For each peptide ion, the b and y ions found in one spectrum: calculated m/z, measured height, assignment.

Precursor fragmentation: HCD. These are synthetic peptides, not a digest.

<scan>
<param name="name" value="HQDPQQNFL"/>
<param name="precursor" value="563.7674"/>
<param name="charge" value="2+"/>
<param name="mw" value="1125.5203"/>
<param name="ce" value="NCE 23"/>
<mz>132.102 266.125 279.170 303.635 367.664 381.152 393.213 424.686 478.204 498.220 521.272 606.263 734.322 746.383 848.365 995.433</mz>
<intensity>70 50 290 80 190 240 80 589 20 999 60 470 450 60 849 200</intensity>
<annotation>"y1+" "b2+" "y2+" "b5++" "b6++" "b3+" "y3+" "b7++" "b4+" "b8++" "y4+" "b5+" "b6+" "y6+" "b7+" "b8+"</annotation>
</scan>

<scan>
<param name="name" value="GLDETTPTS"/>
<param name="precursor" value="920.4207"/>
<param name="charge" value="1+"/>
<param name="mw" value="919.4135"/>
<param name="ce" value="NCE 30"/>
<mz>171.113 207.098 286.140 304.150 405.198 415.182 516.230 617.278 714.330</mz>
<intensity>130 100 280 999 300 80 90 140 20</intensity>
<annotation>"b2+" "y2+" "b3+" "y3+" "y4+" "b4+" "b5+" "b6+" "b7+"</annotation>
</scan>

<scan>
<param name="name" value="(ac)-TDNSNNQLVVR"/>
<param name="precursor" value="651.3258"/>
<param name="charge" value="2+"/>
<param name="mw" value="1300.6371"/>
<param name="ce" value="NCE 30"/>
<mz>175.119 274.187 373.135 373.256 460.167 486.340 614.398 688.253 728.441 816.312 842.484 929.516 1043.559</mz>
<intensity>859 999 50 719 170 420 280 90 450 130 440 440 70</intensity>
<annotation>"y1+" "y2+" "b3+" "y3+" "b4+" "y4+" "y5+" "b6+" "y6+" "b7+" "y7+" "y8+" "y9+"</annotation>
</scan>

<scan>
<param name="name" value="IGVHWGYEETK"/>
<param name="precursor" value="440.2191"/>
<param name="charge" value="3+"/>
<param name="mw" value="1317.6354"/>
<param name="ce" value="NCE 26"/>
<mz>147.113 171.113 248.160 377.203 407.240 506.246 525.238 574.772 603.283 669.309 726.330 912.410 942.447 1049.469</mz>
<intensity>20 20 90 10 20 30 280 70 999 20 110 150 10 20</intensity>
<annotation>"y1+" "b2+" "y2+" "y3+" "b4+" "y4+" "y8++" "y9++" "y10++" "y5+" "y6+" "y7+" "b8+" "y8+"</annotation>
</scan>

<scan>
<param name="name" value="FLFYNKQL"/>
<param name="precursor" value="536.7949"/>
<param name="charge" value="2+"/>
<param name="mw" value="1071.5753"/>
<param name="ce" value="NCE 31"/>
<mz>132.102 260.160 261.160 388.255 406.719 408.228 502.298 665.362 812.430 813.429 925.514</mz>
<intensity>160 110 999 180 90 80 240 340 679 250 120</intensity>
<annotation>"y1+" "y2+" "b2+" "y3+" "y6++" "b3+" "y4+" "y5+" "y6+" "b6+" "y7+"</annotation>
</scan>

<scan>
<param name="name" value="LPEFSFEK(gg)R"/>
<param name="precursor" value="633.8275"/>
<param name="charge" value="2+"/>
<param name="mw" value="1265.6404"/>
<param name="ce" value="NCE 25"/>
<mz>175.119 211.144 340.187 417.257 464.238 487.255 528.759 546.299 574.287 577.285 693.368 780.400 850.398 927.468 1056.511 1092.536 1153.564</mz>
<intensity>20 60 80 50 10 40 40 50 20 999 80 170 20 180 160 10 40</intensity>
<annotation>"y1+" "b2+" "b3+" "y2+" "y6++" "b4+" "y7++" "y3+" "b5+" "y8++" "y4+" "y5+" "b7+" "y6+" "y7+" "b8+" "y8+"</annotation>
</scan>

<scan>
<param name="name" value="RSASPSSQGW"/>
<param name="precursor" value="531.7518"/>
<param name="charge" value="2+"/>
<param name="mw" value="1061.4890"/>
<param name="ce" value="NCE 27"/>
<mz>205.097 262.119 293.651 315.178 337.167 390.177 401.196 402.210 429.707 477.209 586.294 661.294 673.326 748.326 801.385 858.406</mz>
<intensity>420 809 40 40 20 60 50 300 160 40 240 160 280 20 999 589</intensity>
<annotation>"y1+" "y2+" "b6++" "b3+" "b7++" "y3+" "b8++" "b4+" "b9++" "y4+" "b6+" "y6+" "b7+" "y7+" "b8+" "b9+"</annotation>
</scan>